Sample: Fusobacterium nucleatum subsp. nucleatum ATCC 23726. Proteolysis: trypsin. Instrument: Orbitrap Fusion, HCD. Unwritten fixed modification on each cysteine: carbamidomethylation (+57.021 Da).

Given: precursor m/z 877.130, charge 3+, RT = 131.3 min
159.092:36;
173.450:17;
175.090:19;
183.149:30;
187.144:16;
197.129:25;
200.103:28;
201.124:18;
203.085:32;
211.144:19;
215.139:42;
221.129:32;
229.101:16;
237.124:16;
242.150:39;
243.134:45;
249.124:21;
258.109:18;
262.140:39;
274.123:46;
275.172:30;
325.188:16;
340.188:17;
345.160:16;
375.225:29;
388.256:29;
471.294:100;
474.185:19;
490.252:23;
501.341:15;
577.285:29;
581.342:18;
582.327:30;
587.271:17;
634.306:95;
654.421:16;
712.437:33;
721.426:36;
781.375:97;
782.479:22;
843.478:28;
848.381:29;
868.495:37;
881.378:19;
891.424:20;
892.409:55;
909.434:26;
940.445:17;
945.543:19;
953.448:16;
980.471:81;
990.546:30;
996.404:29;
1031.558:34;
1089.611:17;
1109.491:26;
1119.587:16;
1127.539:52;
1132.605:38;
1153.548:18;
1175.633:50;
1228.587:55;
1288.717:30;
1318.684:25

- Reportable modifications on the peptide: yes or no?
  No, nothing to report.

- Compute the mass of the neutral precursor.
  2628.368 Da, from (m/z − 1.00728) × 3.

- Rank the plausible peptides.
  VKLELAQYTELLTFAQFGSDLDK (prob. 99%)

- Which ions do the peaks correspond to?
  y2 +DK 262.140 | y3 +L 375.225 | y4 +D 490.252 | y5 +S 577.285 | y6 +G 634.306 | y7 +F 781.375 | y8 +Q 909.434 | y9 +A 980.471 | y10 +F 1127.539 | y11 +T 1228.587 | b6 654.421 | b7 +Q 782.479 | b8 +Y 945.543 | b10 +TE 1175.633 | b11 +L 1288.717 | y8-H2O 891.424 | y8-NH3 892.409 | b2-NH3 211.144

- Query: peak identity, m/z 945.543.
  The ion observed at m/z 945.543 is b8. It represents the first 8 residues (VKLELAQY), charge 1+.

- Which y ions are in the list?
  y2, y3, y4, y5, y6, y7, y8, y9, y10 and y11.

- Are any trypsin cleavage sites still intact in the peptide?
  1 missed: after K2.